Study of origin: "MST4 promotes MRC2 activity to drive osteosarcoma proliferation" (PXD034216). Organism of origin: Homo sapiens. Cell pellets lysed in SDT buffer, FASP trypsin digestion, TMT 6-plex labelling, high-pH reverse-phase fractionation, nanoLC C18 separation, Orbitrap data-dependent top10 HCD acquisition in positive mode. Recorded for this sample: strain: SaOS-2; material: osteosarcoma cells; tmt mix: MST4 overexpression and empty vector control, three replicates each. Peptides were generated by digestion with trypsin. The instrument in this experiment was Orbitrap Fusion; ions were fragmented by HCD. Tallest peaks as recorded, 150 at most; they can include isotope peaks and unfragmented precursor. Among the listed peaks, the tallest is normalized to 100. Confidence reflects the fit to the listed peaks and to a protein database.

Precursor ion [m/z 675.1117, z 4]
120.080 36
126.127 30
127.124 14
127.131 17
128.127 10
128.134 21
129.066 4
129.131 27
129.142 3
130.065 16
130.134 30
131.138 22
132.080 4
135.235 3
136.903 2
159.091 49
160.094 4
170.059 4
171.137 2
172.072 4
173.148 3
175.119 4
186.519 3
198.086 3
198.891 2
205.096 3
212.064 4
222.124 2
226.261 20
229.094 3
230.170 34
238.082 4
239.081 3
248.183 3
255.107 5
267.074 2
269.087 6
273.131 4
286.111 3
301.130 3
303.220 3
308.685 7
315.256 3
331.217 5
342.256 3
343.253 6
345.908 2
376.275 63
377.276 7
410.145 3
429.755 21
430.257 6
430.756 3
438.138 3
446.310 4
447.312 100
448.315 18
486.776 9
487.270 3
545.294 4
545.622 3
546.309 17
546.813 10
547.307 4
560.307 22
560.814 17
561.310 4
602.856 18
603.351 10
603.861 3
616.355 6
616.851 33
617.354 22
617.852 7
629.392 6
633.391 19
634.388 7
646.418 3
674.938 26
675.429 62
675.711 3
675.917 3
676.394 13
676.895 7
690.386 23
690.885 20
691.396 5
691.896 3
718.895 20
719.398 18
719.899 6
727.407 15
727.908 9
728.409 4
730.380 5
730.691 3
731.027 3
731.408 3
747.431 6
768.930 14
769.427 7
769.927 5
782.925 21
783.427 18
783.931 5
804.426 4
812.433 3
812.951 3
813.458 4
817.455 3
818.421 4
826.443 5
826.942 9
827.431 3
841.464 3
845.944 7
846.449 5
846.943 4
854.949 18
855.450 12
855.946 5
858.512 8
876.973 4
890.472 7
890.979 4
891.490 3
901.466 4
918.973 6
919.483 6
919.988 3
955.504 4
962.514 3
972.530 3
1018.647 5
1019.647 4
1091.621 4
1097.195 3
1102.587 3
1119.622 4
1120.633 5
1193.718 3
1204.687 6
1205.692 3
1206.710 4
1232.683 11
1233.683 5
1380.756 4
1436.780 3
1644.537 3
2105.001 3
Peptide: [+229.1629]-LFRPDNFIFGQSGAGNNWAK[+229.1629]
Chance of being right: 0.99
Modified residues: a TMT 6/10/11-plex tag on the N-terminus and a TMT 6/10/11-plex tag on K20
Precursor mass error: -1.9 ppm
Share of listed intensity explained: 65%
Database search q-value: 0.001
Source protein: Tubulin beta-3 chain (TUBB3, Q13509)
Taxon: Homo sapiens
Measured neutral mass: 2696.418 Da
Termini: one end was not made by the enzyme
Fragment matches: 376.28 [y1] | 447.31 [y2] | 633.39 [y3] | 747.43 [y4] | 343.25 [b1] | 646.42 [b3] | 858.51 [b5] | 429.76 [b5++] | 972.53 [b6] | 486.78 [b6++] | 1119.62 [b7] | 560.31 [b7++] | 1232.68 [b8] | 616.85 [b8++] | 690.39 [b9++] | 1436.78 [b10] | 718.90 [b10++] | 782.93 [b11++] | 826.44 [b12++] | 854.95 [b13++] | 890.47 [b14++] | 918.97 [b15++] | 616.36 [y3-NH3] | 308.69 [y3-NH3++] | 901.47 [y6-NH3] | 629.39 [b3-NH3] | 841.46 [b5-NH3] | 955.50 [b6-NH3] | 1102.59 [b7-NH3] | 845.94 [b13-H2O++] | 315.26 [a1] | 1091.62 [a7] | 129.07 [internal-GA] | 172.07 [internal-GN] | 205.10 [internal-FG] | 229.09 [internal-NN] | 301.13 [internal-NW] | 120.08 [imm. F] | 159.09 [imm. W] | 230.17 [intact tag] | 126.13 [tag reporter] | 127.12 [tag reporter] | 127.13 [tag reporter] | 128.13 [tag reporter] | 128.13 [tag reporter] | 129.13 [tag reporter] | 129.14 [tag reporter] | 130.13 [tag reporter] | 131.14 [tag reporter] | 160.09 [imm. W M+1] | 377.28 [y1 M+1] | 430.26 [b5++ M+1] | 430.76 [b5++ M+2] | 448.32 [y2 M+1] | 617.35 [b8++ M+1] | 617.85 [b8++ M+2] | 690.89 [b9++ M+1] | 719.40 [b10++ M+1] | 719.90 [b10++ M+2] | 783.43 [b11++ M+1] | 783.93 [b11++ M+2] | 826.94 [b12++ M+1] | 846.45 [b13-H2O++ M+1] | 855.45 [b13++ M+1] | 855.95 [b13++ M+2] | 890.98 [b14++ M+1] | 1233.68 [b8 M+1]